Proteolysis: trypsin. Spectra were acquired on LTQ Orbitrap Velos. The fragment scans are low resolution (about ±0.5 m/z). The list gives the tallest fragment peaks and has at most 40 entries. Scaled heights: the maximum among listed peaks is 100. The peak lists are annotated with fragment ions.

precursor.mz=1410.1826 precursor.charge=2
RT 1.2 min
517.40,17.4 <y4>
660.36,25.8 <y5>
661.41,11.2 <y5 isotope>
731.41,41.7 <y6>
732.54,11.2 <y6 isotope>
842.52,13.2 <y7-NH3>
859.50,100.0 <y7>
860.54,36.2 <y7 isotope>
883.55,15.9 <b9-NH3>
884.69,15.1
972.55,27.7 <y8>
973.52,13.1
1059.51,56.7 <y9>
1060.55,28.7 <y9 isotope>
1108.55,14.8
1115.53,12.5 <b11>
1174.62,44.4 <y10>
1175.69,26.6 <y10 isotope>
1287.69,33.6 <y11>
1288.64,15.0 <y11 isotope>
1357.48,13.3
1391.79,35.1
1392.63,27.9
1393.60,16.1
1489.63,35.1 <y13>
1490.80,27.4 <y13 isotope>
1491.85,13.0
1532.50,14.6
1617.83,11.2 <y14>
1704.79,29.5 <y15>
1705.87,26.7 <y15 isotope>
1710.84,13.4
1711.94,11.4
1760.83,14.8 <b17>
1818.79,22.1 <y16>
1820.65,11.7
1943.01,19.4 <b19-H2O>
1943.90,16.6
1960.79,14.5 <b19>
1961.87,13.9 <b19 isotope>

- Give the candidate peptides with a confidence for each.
    ELAVQSANSTNSQSDLDSIQAE[+14.0157]ITQR [probable, 85%]

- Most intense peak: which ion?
  The m/z 859.50 peak is y7, meaning the last 7 residues (QAEITQR), charge 1+.

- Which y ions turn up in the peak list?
  y4, y5, y6, y7, y8, y9, y10, y11, y13, y14, y15 and y16.